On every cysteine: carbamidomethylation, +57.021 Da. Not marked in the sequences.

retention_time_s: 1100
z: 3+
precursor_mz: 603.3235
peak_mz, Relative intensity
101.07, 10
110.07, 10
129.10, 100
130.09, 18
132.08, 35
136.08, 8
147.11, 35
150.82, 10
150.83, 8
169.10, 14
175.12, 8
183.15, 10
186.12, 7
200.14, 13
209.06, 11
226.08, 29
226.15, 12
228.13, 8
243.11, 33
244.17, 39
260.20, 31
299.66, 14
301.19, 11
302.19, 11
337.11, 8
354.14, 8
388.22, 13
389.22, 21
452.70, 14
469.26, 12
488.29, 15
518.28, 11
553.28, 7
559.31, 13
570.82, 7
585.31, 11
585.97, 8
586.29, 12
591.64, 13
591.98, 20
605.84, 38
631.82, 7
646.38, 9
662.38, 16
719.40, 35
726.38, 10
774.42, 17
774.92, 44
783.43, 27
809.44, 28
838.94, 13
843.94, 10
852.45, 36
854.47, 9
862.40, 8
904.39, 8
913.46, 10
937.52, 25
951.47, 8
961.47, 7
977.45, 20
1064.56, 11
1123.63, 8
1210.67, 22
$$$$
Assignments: 147.11 is y1, 260.20 is y2, 518.28 is y4, 646.38 is y5, 809.44 is y6, 1123.63 is y9, 1210.67 is y10, 605.84 is y10²⁺, 662.38 is y11²⁺, 719.40 is y12²⁺, 783.43 is y13²⁺, 243.11 is b2, 129.10 is y1-H2O, 130.09 is y1-NH3, 774.42 is y13-H2O²⁺, 774.92 is y13-NH3²⁺, 838.94 is y14-NH3²⁺, 226.08 is b2-NH3, 354.14 is b3-NH3, 200.14 is int NI-CO, 228.13 is int NI, 101.07 is Imm-Q, 136.08 is Imm-Y
Likeliest peptide: NQQNISSVKYKEEIK
Conf.: very strong
Elemental formula: C78H130N22O27
Monoisotopic mass: 1806.9476 Da
Mass error: +0.6 ppm
Matched intensity: 51%
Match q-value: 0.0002
From protein: Nebulette (NEBL, O76041)
Position in protein: 617-631

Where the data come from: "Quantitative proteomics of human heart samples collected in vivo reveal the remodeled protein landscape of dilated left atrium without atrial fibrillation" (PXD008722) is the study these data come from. The sample derives from Homo sapiens. Experimental condition: material: right atrium biopsy; clinical group: mitral valve regurgitation; fraction: 11. Proteolysis was carried out with trypsin. MS/MS on Q Exactive, fragmentation by HCD.